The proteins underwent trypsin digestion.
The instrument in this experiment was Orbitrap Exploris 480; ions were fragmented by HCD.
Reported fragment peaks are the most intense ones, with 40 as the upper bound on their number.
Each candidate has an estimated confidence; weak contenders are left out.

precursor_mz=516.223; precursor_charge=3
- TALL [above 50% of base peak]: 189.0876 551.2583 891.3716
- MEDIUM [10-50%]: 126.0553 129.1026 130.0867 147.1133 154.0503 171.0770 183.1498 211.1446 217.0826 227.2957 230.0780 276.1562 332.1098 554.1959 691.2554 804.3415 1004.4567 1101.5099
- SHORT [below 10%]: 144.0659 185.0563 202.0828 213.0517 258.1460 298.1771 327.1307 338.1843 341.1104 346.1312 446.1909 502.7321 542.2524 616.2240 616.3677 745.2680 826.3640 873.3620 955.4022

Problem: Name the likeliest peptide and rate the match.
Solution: SEDNPLSLHC(+45.99)EEK [99%]

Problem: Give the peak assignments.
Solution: 147.11 y1 +K; 276.16 y2 +E; 554.20 y4 +C(+45.99)E; 691.26 y5 +H; 346.13 y5^2+; 804.34 y6 +L; 891.37 y7 +S; 446.19 y7^2+; 1004.46 y8 +L; 502.73 y8^2+; 1101.51 y9 +P; 551.26 y9^2+; 217.08 b2 +SE; 332.11 b3 +D; 129.10 y1-H2O; 130.09 y1-NH3; 258.15 y2-H2O; 873.36 y7-H2O; 542.25 y9-H2O^2+; 189.09 a2; 183.15 internal PL-CO; 202.08 internal DN-CO; 211.14 internal PL; 230.08 internal DN; 298.18 internal PLS; 327.13 internal DNP; 338.18 internal SLH

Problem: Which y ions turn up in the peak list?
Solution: y1, y2, y4, y5, y6, y7, y8 and y9.

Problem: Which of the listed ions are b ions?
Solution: b2 and b3.

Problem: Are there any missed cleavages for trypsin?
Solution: No missed cleavages.